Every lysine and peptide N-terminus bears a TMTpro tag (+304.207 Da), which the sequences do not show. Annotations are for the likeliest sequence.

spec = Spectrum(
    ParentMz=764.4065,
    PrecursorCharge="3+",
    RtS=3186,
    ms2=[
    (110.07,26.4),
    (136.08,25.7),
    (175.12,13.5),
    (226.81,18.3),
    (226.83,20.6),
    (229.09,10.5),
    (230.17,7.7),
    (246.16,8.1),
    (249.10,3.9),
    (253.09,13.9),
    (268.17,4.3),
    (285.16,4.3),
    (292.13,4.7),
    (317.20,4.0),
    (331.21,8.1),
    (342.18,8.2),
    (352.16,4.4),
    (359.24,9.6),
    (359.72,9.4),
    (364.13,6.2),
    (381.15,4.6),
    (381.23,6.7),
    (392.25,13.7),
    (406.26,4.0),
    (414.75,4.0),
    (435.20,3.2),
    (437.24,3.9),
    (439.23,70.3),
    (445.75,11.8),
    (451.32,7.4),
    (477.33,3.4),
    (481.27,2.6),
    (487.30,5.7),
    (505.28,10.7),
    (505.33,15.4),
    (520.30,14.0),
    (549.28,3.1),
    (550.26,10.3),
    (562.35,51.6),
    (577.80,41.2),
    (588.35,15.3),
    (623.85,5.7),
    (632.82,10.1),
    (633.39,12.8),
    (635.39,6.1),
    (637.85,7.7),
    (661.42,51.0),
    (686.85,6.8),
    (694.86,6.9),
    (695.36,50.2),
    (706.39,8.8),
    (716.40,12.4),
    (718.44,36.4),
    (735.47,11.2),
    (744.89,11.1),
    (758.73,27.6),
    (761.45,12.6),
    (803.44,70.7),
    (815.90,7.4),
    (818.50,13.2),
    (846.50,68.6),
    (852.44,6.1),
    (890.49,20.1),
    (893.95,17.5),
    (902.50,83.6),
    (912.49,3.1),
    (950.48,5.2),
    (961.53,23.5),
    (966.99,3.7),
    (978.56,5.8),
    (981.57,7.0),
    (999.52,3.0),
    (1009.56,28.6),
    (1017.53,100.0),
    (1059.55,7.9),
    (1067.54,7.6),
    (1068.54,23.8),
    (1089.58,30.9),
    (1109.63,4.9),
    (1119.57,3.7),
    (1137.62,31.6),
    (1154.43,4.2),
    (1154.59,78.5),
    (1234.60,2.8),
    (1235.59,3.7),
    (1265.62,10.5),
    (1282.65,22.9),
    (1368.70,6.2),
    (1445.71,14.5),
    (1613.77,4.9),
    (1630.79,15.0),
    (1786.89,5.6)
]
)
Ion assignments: immonium H 110.07; immonium Y 136.08; y(1) 175.12; y(2) 246.16; internal HD 253.09; internal VGQ 285.16; internal QY 292.13; internal GVGQ 342.18; internal HDV 352.16; y(3) 359.24; internal QHD 381.15; b(1) 392.25; a(2) 477.33; y(4) 487.30; b(2) 505.33; b(3) 562.35; y(10)++ 577.80; y(5) 588.35; y(11)-H2O++ 632.82; b(9)++ 637.85; b(4) 661.42; b(10)-NH3++ 686.85; b(10)++ 695.36; y(6) 716.40; b(5) 718.44; b(11)++ 744.89; parent-NH3+++ 758.73; y(7) 803.44; y(14)++ 815.90; a(6) 818.50; b(6) 846.50; b(13)++ 852.44; y(16)++ 893.95; y(8) 902.50; y(17)++ 950.48; b(15)++ 966.99; a(7) 981.57; y(9)-H2O 999.52; b(7) 1009.56; y(9) 1017.53; a(8) 1109.63; b(8) 1137.62; y(10) 1154.59; y(11)-NH3 1265.62; y(11) 1282.65; y(12) 1445.71; y(14)-NH3 1613.77; y(14) 1630.79; y(16) 1786.89
Peptide call: SIGVGQYQHDVSQTQLAR, 0.99
PTMs: only the fixed ones; Calculated mass: 2290.1990 Da; Error: -0.6 ppm; Share of listed intensity explained: 71%; Backbone bonds with an ion: 17 of 17; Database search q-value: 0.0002; Order not shown by the fragments: none

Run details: The peptides result from digestion with trypsin. For these measurements the instrument was Orbitrap Fusion Lumos.